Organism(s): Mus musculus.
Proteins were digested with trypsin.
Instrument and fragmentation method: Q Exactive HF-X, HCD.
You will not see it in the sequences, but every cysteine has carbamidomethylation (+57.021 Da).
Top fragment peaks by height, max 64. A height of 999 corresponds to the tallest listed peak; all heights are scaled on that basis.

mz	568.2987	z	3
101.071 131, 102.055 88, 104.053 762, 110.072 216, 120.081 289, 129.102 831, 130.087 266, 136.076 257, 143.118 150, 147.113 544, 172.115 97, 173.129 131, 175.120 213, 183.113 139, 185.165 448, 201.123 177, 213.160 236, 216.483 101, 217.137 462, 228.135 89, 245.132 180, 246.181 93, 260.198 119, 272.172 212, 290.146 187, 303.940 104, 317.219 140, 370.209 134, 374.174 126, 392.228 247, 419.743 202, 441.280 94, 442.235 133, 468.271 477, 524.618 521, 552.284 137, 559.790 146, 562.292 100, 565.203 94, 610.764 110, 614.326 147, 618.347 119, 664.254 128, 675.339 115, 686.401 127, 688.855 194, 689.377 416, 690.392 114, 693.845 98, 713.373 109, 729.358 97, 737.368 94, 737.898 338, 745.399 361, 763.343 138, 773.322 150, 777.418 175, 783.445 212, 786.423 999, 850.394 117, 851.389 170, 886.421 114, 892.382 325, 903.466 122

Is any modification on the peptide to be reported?
No, there is none to report.

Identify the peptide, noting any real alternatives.
MPSGRDELKASVDAVK (99%)

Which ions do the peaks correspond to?
102.055 is immonium E | 104.053 is immonium M | 129.102 is y1-H2O | 130.087 is y1-NH3 | 147.113 is y1 | 246.181 is y2 | 317.219 is y3 | 524.618 is y15+++ | 562.292 is p-H2O+++ | 618.347 is y6 | 689.377 is y7 | 693.845 is b13++ | 729.358 is b14++ | 737.898 is y14++ | 773.322 is b7 | 777.418 is y15-H2O++ | 786.423 is y15++